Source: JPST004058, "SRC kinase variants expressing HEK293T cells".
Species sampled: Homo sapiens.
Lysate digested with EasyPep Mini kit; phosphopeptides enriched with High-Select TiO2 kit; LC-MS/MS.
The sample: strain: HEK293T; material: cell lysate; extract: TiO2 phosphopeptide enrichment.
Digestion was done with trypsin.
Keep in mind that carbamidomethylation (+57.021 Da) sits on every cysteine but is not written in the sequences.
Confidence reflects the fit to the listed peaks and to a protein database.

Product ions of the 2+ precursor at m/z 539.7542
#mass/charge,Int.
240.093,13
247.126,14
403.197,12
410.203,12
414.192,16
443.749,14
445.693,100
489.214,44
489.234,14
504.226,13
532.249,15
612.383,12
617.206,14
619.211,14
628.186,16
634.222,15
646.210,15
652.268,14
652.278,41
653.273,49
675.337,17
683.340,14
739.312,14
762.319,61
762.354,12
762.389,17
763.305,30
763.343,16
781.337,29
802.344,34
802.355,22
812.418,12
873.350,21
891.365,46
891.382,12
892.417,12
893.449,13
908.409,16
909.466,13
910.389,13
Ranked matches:
1. IYNANY[+79.9663]LK, low
Measured neutral mass: 1077.494 Da
Interpreted peaks:
- y(6), 802.36